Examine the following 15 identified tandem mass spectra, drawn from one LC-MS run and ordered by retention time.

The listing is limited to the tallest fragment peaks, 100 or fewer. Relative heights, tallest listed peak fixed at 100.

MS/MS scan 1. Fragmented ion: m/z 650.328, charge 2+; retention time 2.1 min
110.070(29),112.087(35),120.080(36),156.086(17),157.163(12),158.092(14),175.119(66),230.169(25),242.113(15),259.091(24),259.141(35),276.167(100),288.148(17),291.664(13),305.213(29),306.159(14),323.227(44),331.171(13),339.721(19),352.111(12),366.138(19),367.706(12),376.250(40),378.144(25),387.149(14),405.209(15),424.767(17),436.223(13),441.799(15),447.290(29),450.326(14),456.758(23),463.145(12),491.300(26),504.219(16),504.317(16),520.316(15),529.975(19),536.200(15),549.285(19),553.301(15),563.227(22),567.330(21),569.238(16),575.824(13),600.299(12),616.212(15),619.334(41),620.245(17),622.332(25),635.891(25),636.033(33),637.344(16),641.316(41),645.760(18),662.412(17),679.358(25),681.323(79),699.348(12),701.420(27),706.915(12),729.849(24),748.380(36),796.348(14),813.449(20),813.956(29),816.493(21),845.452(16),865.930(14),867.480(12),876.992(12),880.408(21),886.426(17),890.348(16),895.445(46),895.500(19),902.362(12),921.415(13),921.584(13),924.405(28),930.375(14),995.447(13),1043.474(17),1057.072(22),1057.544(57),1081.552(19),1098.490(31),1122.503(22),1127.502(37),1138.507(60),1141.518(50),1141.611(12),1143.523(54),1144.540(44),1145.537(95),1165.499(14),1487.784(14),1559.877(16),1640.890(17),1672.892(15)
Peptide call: [+304.2071]-AAGDEFETR (0.99)
PTMs: a TMTpro tag on the N-terminus
Molecular formula: C49[13C]7H87N13[15N]2O20
Order not shown by the fragments: none
Peaks accounted for:
112.087 immonium R-NH3
120.080 immonium F
158.092 y(1)-NH3
175.119 y(1)
259.141 y(2)-NH3
276.167 y(2)
305.213 tag ion
376.250 b(1)
405.209 y(3)
447.290 b(2)
504.317 b(3)
619.334 b(4)
641.316 prec-H2O^2
681.323 y(5)
748.380 b(5)
796.348 y(6)
895.445 b(6)
924.405 y(8)

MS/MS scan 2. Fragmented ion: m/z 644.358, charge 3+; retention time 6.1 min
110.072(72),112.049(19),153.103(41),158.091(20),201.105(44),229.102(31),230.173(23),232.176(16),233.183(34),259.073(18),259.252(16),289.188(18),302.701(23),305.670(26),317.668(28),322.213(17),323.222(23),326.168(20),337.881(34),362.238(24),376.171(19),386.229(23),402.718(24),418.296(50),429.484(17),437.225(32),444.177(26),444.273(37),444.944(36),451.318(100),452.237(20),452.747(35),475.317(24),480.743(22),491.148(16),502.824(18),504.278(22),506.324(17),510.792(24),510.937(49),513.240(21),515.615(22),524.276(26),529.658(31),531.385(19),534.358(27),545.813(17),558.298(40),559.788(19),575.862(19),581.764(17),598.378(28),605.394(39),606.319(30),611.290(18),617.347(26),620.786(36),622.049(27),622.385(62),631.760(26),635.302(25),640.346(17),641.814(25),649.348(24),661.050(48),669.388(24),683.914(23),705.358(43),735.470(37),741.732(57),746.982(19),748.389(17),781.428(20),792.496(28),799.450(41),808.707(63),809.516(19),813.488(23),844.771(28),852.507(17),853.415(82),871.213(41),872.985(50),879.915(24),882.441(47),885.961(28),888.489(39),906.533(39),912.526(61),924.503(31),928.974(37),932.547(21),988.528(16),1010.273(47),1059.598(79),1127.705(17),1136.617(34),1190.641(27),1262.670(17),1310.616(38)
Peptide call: [+304.2071]-GIFLGNNNQAM[+15.9949]K[+304.2071] (0.90)
PTMs: a TMTpro tag on the N-terminus, oxidation on M11 and a TMTpro tag on K12
Molecular formula: C72[13C]14H141N19[15N]4O24S
Order not shown by the fragments: N7-Q9, A10-M11
Peaks accounted for:
362.238 b(1)
451.318 y(1)
475.317 b(2)
534.358 y(2)-CH4SO
605.394 y(3)-CH4SO
622.385 b(3)
669.388 y(3)
735.470 b(4)
792.496 b(5)
906.533 b(6)
1262.670 b(9)

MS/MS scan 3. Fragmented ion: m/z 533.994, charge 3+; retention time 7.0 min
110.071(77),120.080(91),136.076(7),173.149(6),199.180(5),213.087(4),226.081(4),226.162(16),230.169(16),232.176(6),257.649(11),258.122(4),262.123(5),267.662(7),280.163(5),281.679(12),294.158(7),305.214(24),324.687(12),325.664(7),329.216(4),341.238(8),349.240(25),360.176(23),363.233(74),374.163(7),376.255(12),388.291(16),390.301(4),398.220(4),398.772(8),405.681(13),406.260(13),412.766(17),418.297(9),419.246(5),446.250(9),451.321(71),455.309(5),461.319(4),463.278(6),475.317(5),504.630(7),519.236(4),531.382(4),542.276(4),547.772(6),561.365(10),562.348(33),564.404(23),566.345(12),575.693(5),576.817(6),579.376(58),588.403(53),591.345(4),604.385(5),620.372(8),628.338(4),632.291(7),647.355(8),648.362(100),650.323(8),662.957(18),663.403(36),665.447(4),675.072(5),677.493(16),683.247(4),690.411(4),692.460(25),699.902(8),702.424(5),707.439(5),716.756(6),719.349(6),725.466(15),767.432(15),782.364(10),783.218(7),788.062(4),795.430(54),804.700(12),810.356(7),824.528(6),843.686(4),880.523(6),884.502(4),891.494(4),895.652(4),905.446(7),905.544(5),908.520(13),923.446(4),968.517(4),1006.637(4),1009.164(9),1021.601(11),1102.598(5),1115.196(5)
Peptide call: [+304.2071]-TQNFLIQK[+304.2071] (0.99)
PTMs: a TMTpro tag on the N-terminus and a TMTpro tag on K8
Molecular formula: C61[13C]14H124N14[15N]4O19
Order not shown by the fragments: Q2-N3
Peaks accounted for:
120.080 immonium F
226.162 y(1)^2
281.679 y(2)-NH3^2
305.214 tag ion
406.260 b(1)
451.321 y(1)
561.365 y(2)-H2O
562.348 y(2)-NH3
579.376 y(2)
620.372 a(3)
648.362 b(3)
692.460 y(3)
767.432 a(4)
795.430 b(4)
880.523 a(5)
891.494 b(5)-NH3
908.520 b(5)
1021.601 b(6)

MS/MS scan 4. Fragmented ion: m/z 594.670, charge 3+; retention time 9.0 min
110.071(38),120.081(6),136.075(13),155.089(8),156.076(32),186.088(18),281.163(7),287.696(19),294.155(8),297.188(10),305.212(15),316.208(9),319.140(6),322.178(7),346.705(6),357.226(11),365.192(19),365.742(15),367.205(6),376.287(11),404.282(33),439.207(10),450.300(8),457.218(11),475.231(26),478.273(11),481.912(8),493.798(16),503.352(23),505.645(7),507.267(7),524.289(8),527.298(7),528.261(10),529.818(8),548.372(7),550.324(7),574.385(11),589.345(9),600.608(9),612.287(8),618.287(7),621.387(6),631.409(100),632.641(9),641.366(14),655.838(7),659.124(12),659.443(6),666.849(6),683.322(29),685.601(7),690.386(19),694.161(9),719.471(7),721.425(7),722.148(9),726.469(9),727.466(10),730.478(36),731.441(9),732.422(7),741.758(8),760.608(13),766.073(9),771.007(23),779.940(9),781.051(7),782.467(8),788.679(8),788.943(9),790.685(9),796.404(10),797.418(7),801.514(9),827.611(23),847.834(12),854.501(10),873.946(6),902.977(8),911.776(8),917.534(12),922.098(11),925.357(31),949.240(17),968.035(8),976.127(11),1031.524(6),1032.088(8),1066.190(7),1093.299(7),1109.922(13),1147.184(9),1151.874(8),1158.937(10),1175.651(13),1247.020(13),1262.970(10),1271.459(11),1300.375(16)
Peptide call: [+304.2071]-VVAGVANALAHRYH (0.90)
PTMs: a TMTpro tag on the N-terminus
Molecular formula: C74[13C]7H129N23[15N]2O20
Order not shown by the fragments: N7-R12
Peaks accounted for:
110.071 immonium H
136.075 immonium Y
156.076 y(1)
305.212 tag ion
319.140 y(2)
376.287 a(1)
404.282 b(1)
503.352 b(2)
574.385 b(3)
631.409 b(4)
730.478 b(5)
801.514 b(6)

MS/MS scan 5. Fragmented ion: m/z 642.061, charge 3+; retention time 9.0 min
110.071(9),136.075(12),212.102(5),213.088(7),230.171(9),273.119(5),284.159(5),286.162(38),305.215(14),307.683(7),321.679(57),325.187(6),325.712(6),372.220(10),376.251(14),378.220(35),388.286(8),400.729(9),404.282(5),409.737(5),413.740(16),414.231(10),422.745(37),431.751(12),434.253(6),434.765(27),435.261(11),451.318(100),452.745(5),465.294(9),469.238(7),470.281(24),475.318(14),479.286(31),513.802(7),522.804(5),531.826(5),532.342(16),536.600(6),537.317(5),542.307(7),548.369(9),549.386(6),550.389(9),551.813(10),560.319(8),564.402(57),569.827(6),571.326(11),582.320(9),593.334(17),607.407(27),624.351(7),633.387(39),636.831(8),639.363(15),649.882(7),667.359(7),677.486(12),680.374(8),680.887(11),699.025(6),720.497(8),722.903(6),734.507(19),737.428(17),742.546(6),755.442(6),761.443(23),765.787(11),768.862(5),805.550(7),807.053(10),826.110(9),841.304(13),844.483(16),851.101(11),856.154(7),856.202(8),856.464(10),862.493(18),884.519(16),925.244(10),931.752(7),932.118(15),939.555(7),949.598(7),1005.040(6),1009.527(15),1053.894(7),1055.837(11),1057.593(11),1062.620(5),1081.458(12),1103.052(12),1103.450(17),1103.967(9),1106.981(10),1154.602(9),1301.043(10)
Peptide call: [+304.2071]-AVGTQTLSGAGLLK[+304.2071] (0.99)
PTMs: a TMTpro tag on the N-terminus and a TMTpro tag on K14
Molecular formula: C73[13C]14H152N18[15N]4O25
Order not shown by the fragments: S8-G9
Peaks accounted for:
273.119 internal SGAG
305.215 tag ion
376.251 b(1)
451.318 y(1)
475.318 b(2)
532.342 b(3)
564.402 y(2)
633.387 b(4)
677.486 y(3)
734.507 y(4)
761.443 b(5)
805.550 y(5)
844.483 b(6)-H2O
862.493 b(6)
949.598 y(7)

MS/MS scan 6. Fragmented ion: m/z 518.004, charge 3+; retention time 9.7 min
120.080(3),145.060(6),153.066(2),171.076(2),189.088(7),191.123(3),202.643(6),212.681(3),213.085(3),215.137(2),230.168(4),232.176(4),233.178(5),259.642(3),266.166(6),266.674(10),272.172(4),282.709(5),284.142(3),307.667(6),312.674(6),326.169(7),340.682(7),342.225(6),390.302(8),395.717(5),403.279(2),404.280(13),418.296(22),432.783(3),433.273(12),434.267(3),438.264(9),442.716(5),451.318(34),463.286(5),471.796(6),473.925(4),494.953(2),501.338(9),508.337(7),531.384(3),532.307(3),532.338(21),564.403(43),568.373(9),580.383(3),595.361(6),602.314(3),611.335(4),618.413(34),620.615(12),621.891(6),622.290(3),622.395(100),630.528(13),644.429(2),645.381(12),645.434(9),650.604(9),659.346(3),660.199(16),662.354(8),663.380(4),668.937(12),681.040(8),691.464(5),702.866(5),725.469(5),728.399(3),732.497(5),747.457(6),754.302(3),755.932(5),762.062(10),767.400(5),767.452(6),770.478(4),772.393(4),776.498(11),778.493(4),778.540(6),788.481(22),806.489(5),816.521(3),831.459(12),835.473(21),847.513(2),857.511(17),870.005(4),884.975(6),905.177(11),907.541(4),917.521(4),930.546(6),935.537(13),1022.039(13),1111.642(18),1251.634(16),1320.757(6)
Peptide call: [+304.2071]-VQLETIIK[+304.2071] (0.98)
PTMs: a TMTpro tag on the N-terminus and a TMTpro tag on K8
Molecular formula: C59[13C]14H128N12[15N]4O19
Order not shown by the fragments: T5-I6
Peaks accounted for:
282.709 y(2)^2
404.280 b(1)
451.318 y(1)
532.338 b(2)
564.403 y(2)
645.434 b(3)
776.498 prec^2
778.540 y(4)
857.511 b(5)-H2O

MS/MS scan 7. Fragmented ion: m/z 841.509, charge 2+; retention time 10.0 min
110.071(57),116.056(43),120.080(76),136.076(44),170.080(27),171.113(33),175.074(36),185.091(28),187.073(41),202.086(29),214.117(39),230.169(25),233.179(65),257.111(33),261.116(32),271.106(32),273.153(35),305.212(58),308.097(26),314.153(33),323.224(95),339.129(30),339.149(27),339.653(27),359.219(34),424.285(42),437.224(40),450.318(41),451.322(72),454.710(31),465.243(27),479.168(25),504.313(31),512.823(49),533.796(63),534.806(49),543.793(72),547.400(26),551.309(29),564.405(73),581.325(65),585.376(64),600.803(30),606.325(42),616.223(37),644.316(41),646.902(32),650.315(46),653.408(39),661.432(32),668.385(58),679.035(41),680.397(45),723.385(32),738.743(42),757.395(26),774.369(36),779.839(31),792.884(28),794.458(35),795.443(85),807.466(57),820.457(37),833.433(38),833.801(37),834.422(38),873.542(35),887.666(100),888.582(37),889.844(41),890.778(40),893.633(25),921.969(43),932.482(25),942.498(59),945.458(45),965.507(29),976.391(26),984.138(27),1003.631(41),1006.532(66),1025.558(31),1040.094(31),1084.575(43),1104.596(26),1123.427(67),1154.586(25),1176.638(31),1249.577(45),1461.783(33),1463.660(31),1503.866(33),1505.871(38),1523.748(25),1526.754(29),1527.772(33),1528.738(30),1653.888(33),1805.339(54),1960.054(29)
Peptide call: [+304.2071]-FEVNPNLIK[+304.2071] (0.90)
PTMs: a TMTpro tag on the N-terminus and a TMTpro tag on K9
Molecular formula: C66[13C]14H130N14[15N]4O20
Order not shown by the fragments: F1-E2, P5-L7
Peaks accounted for:
120.080 immonium F
305.212 tag ion
424.285 a(1)
451.322 y(1)
564.405 y(2)
581.325 b(2)
680.397 b(3)
888.582 y(5)

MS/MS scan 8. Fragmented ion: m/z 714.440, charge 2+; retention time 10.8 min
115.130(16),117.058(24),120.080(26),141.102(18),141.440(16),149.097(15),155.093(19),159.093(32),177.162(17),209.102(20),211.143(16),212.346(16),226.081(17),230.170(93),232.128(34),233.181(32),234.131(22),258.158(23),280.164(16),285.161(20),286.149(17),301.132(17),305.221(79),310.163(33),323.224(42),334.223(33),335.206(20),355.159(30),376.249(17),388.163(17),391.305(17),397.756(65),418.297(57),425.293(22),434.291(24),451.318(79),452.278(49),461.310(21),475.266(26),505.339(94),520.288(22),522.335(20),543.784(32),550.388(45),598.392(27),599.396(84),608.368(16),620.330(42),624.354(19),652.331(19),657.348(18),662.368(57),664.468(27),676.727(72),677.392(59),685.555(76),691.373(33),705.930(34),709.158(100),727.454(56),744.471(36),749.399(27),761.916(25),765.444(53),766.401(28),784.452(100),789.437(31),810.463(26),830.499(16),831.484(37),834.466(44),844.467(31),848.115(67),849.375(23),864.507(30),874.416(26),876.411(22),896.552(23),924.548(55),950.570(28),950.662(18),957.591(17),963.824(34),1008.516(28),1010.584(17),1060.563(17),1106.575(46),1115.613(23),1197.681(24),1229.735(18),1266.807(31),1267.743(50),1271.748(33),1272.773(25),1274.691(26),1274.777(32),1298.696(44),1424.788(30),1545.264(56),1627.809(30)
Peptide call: [+304.2071]-LSLPDFK[+304.2071] (0.90)
PTMs: a TMTpro tag on the N-terminus and a TMTpro tag on K7
Molecular formula: C55[13C]14H112N10[15N]4O17
Order not shown by the fragments: P4-D5
Peaks accounted for:
120.080 immonium F
418.297 b(1)
434.291 y(1)-NH3
451.318 y(1)
505.339 b(2)
598.392 y(2)
705.930 prec-NH3^2
810.463 y(4)
830.499 b(5)
1010.584 y(6)

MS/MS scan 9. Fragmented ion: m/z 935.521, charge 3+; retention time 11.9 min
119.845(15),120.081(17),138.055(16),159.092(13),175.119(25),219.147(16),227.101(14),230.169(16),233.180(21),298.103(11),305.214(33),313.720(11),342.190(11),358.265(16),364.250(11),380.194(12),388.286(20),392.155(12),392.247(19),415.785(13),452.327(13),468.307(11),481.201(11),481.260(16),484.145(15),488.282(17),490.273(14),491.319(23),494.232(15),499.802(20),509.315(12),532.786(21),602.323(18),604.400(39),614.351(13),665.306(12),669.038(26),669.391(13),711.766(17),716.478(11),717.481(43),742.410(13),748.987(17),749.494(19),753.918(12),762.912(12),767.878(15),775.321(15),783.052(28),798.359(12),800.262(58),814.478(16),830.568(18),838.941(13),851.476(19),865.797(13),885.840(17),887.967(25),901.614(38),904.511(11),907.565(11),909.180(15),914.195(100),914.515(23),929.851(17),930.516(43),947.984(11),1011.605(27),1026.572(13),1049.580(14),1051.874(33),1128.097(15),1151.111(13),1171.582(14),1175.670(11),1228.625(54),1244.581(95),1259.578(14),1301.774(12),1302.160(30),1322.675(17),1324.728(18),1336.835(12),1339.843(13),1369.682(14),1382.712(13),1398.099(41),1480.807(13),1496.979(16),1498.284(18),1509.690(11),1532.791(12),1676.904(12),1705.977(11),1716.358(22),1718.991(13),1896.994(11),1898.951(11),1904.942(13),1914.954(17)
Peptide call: [+304.2071]-SVLLLAYK[+304.2071]PM[+15.9949]EGNFEEIAR (0.99)
PTMs: a TMTpro tag on the N-terminus, a TMTpro tag on K8 and oxidation on M10
Molecular formula: C115[13C]14H208N26[15N]4O36S
Order not shown by the fragments: Y7-K8, P9-E15, E16-A18
Peaks accounted for:
120.081 immonium F
175.119 y(1)
305.214 tag ion
364.250 a(1)
392.247 b(1)
488.282 y(4)
491.319 b(2)
604.400 b(3)
717.481 b(4)
748.987 b(8)^2
749.494 b(8)^2 isotope
830.568 b(5)
901.614 b(6)
914.195 prec-CH4SO^3
929.851 prec-NH3^3
1496.979 b(8)
1676.904 y(12)-CH4SO

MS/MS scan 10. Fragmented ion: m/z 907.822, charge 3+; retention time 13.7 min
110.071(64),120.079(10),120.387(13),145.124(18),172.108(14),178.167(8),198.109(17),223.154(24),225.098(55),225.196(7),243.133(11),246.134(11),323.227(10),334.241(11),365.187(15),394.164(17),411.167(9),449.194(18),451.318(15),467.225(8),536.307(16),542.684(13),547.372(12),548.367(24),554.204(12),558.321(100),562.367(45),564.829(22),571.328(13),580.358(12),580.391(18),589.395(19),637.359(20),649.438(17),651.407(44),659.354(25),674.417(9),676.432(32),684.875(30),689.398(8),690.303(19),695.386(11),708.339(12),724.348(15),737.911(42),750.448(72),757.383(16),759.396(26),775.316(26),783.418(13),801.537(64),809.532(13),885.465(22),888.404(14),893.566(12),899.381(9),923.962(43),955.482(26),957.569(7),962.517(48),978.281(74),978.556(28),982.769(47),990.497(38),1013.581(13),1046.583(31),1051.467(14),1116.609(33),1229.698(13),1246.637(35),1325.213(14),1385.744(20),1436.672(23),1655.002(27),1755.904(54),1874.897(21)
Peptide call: [+304.2071]-GQFLIDHIC[+57.0215]NYYSLLEK[+304.2071] (0.95)
PTMs: a TMTpro tag on the N-terminus, carbamidomethylation on C9 and a TMTpro tag on K17
Molecular formula: C113[13C]14H195N25[15N]4O34S
Order not shown by the fragments: G1-Q2, I5-D6, I8-Y12, S13-L15
Peaks accounted for:
110.071 immonium H
120.079 immonium F
334.241 a(1)
451.318 y(1)
558.321 b(7)^2
580.358 y(2)
637.359 b(3)
676.432 y(3)-NH3
750.448 b(4)
893.566 y(5)
978.556 b(6)
1116.609 y(15)^2

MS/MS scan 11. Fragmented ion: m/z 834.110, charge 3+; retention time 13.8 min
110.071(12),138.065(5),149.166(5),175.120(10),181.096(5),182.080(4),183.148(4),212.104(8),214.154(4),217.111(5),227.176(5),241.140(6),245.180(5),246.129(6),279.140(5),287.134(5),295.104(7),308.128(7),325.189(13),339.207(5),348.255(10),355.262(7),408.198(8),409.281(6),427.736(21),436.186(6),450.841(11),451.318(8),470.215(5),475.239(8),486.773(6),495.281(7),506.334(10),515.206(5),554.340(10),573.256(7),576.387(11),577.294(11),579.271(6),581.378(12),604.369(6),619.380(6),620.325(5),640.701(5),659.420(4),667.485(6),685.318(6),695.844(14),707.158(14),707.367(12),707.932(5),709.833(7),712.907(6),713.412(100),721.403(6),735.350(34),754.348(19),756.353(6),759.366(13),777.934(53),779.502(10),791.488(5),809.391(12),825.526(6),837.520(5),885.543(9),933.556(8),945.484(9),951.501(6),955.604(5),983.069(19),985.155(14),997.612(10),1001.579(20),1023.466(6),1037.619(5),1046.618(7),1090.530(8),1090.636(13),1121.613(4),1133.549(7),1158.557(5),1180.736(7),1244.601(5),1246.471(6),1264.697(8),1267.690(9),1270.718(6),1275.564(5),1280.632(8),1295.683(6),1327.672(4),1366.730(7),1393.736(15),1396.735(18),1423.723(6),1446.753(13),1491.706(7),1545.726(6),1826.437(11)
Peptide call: [+304.2071]-ADEDPIMGFHQMFLLK[+304.2071] (0.90)
PTMs: a TMTpro tag on the N-terminus and a TMTpro tag on K16
Molecular formula: C102[13C]14H180N22[15N]4O30S2
Order not shown by the fragments: A1-E3, P5-I6, H10-Q11, M12-L15
Peaks accounted for:
110.071 immonium H
348.255 a(1)
451.318 y(1)
620.325 b(3)
712.907 y(9)^2
735.350 b(4)
945.484 b(6)
955.604 y(5)
1133.549 b(8)
1280.632 b(9)
1545.726 b(11)

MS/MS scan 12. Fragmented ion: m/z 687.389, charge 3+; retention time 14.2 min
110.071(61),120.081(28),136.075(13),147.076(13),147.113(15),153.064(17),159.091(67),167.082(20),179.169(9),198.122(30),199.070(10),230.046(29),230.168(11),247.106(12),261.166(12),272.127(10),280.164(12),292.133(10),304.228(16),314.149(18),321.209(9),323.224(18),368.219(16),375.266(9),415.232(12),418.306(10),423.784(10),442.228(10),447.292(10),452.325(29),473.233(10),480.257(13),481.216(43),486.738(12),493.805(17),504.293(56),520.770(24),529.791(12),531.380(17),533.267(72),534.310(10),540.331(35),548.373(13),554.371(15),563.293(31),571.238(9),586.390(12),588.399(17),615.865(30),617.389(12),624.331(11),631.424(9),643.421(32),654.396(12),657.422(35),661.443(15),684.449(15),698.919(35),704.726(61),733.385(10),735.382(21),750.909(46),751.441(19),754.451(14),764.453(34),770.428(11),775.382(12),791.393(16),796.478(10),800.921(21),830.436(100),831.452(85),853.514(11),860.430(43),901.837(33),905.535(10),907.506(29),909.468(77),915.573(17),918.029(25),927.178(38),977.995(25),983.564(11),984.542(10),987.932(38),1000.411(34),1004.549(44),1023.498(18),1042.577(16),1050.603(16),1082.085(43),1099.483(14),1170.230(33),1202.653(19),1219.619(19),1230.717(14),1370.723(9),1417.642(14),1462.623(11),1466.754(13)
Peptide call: [+304.2071]-LIGSVDDLLPSLPSSSR (0.90)
PTMs: a TMTpro tag on the N-terminus
Molecular formula: C84[13C]7H155N21[15N]2O30
Order not shown by the fragments: S4-D7, S11-L12, P13-R17
Peaks accounted for:
418.306 b(1)
531.380 b(2)
533.267 y(5)
588.399 b(3)
657.422 b(4)-H2O
733.385 y(7)
830.436 y(8)
1004.549 b(7)
1230.717 b(9)

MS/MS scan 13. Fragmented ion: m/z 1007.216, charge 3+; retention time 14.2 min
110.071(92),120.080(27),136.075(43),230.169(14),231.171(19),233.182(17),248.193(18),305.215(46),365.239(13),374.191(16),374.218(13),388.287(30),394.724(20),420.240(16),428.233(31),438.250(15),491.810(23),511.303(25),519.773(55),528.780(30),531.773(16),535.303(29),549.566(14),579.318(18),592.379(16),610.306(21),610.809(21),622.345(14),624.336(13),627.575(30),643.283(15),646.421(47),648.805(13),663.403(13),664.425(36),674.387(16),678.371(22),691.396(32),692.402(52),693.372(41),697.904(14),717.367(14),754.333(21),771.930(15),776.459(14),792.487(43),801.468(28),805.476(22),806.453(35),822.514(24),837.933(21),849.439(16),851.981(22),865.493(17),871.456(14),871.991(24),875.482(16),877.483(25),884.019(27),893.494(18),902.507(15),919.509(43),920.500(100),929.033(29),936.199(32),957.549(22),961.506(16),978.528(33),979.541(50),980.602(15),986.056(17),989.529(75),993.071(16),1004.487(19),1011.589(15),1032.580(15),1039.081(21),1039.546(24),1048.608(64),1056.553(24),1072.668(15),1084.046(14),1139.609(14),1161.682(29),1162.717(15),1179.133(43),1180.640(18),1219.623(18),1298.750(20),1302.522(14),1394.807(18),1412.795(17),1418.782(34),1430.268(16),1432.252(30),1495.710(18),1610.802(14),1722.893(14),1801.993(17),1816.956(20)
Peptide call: [+304.2071]-TESALSYYEFLLHIQQQVNK[+304.2071] (0.99)
PTMs: a TMTpro tag on the N-terminus and a TMTpro tag on K20
Molecular formula: C126[13C]14H217N29[15N]4O40
Order not shown by the fragments: T1-E2, E9-F10, V18-K20
Peaks accounted for:
110.071 immonium H
120.080 immonium F
136.075 immonium Y
305.215 tag ion
511.303 internal FLLH
535.303 b(2)
622.345 b(3)
646.421 y(3)-H2O
664.425 y(3)
693.372 b(4)
697.904 y(9)-NH3^2
792.487 y(4)
806.453 b(5)
865.493 a(6)
875.482 b(6)-H2O
893.494 b(6)
1048.608 y(6)
1056.553 b(7)
1161.682 y(7)
1219.623 b(8)
1298.750 y(8)
1394.807 y(9)-NH3
1495.710 b(10)

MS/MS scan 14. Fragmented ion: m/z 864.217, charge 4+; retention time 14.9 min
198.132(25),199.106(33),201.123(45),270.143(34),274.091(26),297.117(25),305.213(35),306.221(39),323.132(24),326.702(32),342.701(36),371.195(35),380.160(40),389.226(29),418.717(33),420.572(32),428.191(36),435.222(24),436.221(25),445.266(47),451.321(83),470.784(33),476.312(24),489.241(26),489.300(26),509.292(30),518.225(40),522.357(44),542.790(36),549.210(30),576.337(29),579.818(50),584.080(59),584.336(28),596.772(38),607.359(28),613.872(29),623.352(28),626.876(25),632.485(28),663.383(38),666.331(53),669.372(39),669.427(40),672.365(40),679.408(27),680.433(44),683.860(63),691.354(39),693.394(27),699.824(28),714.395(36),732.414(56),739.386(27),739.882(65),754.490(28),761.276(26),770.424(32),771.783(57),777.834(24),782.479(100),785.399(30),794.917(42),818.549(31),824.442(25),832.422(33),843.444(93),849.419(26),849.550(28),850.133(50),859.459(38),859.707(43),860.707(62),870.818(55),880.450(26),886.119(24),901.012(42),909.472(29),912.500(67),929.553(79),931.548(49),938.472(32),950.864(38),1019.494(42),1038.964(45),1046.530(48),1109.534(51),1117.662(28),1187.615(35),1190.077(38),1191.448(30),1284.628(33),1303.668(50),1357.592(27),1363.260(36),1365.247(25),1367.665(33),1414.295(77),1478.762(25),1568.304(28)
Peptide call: [+304.2071]-GGHLLFPC[+57.0215]YQWLEGAGTLVLQEGTAK[+304.2071] (0.90)
PTMs: a TMTpro tag on the N-terminus, carbamidomethylation on C8 and a TMTpro tag on K26
Molecular formula: C146[13C]14H247N35[15N]4O43S
Order not shown by the fragments: G1-L5, P7-Q10, L12-E22, G23-T24
Peaks accounted for:
305.213 tag ion
451.321 y(1)
522.357 y(2)
680.433 y(4)
739.386 b(10)^2
754.490 a(5)
782.479 b(5)
832.422 b(11)^2
859.707 prec-H2O^4
880.450 b(12)-NH3^2
929.553 b(6)

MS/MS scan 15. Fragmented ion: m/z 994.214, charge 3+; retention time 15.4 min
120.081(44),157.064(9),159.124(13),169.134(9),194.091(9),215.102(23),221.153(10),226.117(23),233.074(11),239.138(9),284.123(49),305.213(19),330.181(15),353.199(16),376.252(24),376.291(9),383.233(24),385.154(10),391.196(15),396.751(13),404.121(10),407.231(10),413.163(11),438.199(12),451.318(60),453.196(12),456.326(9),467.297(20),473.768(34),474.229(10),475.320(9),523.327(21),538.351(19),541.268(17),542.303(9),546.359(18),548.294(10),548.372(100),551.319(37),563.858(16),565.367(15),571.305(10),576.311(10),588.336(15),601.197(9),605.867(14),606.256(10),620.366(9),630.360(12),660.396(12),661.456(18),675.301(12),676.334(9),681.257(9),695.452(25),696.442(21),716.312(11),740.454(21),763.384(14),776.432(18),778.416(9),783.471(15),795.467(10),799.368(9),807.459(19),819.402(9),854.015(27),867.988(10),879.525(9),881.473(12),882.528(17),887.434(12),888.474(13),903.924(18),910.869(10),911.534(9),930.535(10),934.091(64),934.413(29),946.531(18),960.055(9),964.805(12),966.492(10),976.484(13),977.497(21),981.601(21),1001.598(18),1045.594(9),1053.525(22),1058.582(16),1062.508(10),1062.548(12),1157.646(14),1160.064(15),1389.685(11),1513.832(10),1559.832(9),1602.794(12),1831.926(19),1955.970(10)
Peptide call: [+304.2071]-M[+15.9949]VPGALGVPADLAPVDVEFSFPK[+304.2071] (0.90)
PTMs: a TMTpro tag on the N-terminus, oxidation on M1 and a TMTpro tag on K23
Molecular formula: C126[13C]14H220N26[15N]4O38S
Order not shown by the fragments: M1-V2, P3-A5, L6-G7, P9-D16, E18-S20
Peaks accounted for:
120.081 immonium F
226.117 internal PGA
284.123 internal PAD
305.213 tag ion
383.233 y(4)-NH3^2
451.318 y(1)
523.327 a(2)
548.372 y(2)
551.319 b(2)
620.366 a(3)
630.360 b(3)-H2O
695.452 y(3)
776.432 b(5)
911.534 y(5)-H2O
946.531 b(7)
981.601 b(8)-CH4SO
1045.594 b(8)
1058.582 y(6)
1157.646 y(7)

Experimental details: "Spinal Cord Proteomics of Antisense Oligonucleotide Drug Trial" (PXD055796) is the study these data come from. The sample comes from Homo sapiens. The sample: run type: fraction series; material: spinal cord tissue; extract: high-pH reversed-phase peptide fraction; fraction: 23. Enzymatic digestion was performed using trypsin. The instrument was Orbitrap Astral, and the fragmentation method was HCD.